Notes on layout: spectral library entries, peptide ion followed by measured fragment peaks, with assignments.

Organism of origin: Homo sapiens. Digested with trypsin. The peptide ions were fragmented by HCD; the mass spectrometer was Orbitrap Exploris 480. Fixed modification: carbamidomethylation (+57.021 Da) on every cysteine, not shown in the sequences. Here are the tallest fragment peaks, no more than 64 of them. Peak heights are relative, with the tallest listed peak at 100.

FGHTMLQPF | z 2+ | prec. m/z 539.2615
110.071 5 immonium H
120.080 5 immonium F
129.102 2
131.081 3
136.075 1
147.112 2
159.076 3
166.086 6 y1
175.070 4
181.097 2
183.149 7
201.122 3
209.091 2
211.143 2
217.133 2
239.113 2 int HT
242.148 2 int LQ
263.138 100 y2
282.106 3
330.168 3
342.154 6 b3
352.680 3
373.186 2 y3-H2O
399.684 3 b7-NH3^2
408.197 2 b7^2
425.190 2 b4-H2O
437.258 2
437.763 10
443.202 6 b4
460.750 3
492.266 1
498.244 2
530.775 1
546.248 2 a5
556.226 6 b5-H2O
574.242 12 b5
592.344 3
593.357 3
605.348 2
611.294 3
622.355 1
659.330 5 a6
663.381 7
664.381 12
668.321 3
669.314 7 b6-H2O
684.318 2
685.281 2
687.326 17 b6
702.305 2
704.352 7
720.372 2
722.400 1
769.386 1
770.367 2
777.468 5
787.391 5 a7
797.371 9 b7-H2O
807.406 8
815.382 22 b7
850.458 2
874.526 4
891.481 1
920.495 4
Match confidence: very high

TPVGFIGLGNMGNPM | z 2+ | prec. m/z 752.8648
120.080 1 immonium F
167.081 2
171.112 2 a2
199.107 3 b2
227.670 2
247.086 2
247.110 100 y2
298.176 2 b3
303.113 3 int GNM
327.101 5
344.125 2 y3-NH3
355.196 2 b4
361.152 2 y3
401.216 2 int PVGF
474.268 3 a5
484.248 2 b5-H2O
502.261 5 b5
513.349 2
514.293 2
544.275 2
571.323 2 int PVGFIG
587.353 3 a6
591.330 2
597.334 2 b6-H2O
615.347 9 b6
627.254 1
639.369 4
639.868 5
644.281 3
654.358 2 b7-H2O
672.370 3 b7
684.401 1
695.907 2
725.388 2
744.350 2 prec-NH3^2
767.456 2
785.452 6 b8
816.398 1
824.459 2 b9-H2O
832.963 1
842.473 3 b9
889.988 1
890.484 3
939.503 2
956.516 7 b10
958.914 1
961.461 1
982.532 2
1023.956 2
1070.541 2
1087.553 4 b11
1088.542 2
1104.594 1
1126.576 2 b12-H2O
1127.560 1 b12-NH3
1144.573 4 b12
1161.612 2
1196.577 1
1213.602 3
1223.567 1
1230.642 2
1240.599 2 b13-H2O
1241.609 4
1258.618 12 b13
Match confidence: very high

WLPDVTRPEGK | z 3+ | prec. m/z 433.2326
120.080 3
129.102 32 y1-H2O
130.066 6
130.085 29 y1-NH3
132.080 4
136.075 5
143.118 3
147.112 48 y1
159.091 9 immonium W
170.059 9
185.091 3
187.085 4
187.143 6
199.107 35
200.142 7
204.133 5 y2
213.086 9
227.101 23
227.151 2
255.148 16
260.195 18
272.174 23 a2
283.142 5
300.168 3 b2
312.152 2 int PDV
333.511 3 y9^3
342.128 28
361.242 9
362.133 6
380.143 7
393.723 3 y7^2
408.138 4
424.210 8
427.561 4 prec-NH3^3
430.227 3 y4
451.239 4 y8^2
473.165 4
475.214 3
477.194 7
490.759 3 y9-H2O^2
491.173 9
499.764 48 y9^2
505.191 11
509.188 5
524.306 17
556.305 3 y10^2
562.221 3
569.300 3 y5-NH3
578.240 4
588.227 19
604.259 4
606.236 15
622.288 2
639.331 57
673.317 3
687.371 9 y6
691.325 6
701.309 5
719.317 3
750.363 12
768.373 100
786.445 10 y7
795.393 4
901.469 17 y8
Match confidence: very high

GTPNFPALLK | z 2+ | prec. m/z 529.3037
113.070 9
120.081 5 immonium F
129.102 8 y1-H2O
130.086 5 y1-NH3
131.081 14 a2
136.076 4
147.112 14 y1
157.133 2 int AL-CO
159.076 11 b2
167.081 4
169.096 2 int PA
184.108 5 int PN-CO
185.128 7 int AL
187.107 3
199.180 4 int LL-CO
201.123 4
212.102 29 int PN
215.101 2
223.107 2
227.176 2 int LL
238.119 2 b3-H2O
260.196 8 y2
282.180 3 int PAL
283.177 3
359.169 11 int PNF
373.279 3 y3
381.200 12
395.266 4 int PALL
437.740 3
441.756 19 y8-NH3^2
444.318 2 y4
450.210 2
450.270 100 y8^2
450.352 3
499.228 2 b5-H2O
510.236 4
520.300 16 prec-H2O^2
527.258 3 int PNFPA
531.293 2
541.369 36 y5
607.320 2
612.344 2
623.315 3
640.342 9 int PNFPAL
656.374 2
664.340 5
667.328 2
670.430 2
688.438 30 y6
700.826 2
725.426 2
729.403 3
736.399 2
753.429 4
761.392 20
780.405 3 b8-H2O
785.450 4 y7-NH3
802.478 37 y7
807.443 2
813.450 2
830.454 7
899.311 2
899.533 34 y8
943.538 2
Match confidence: very high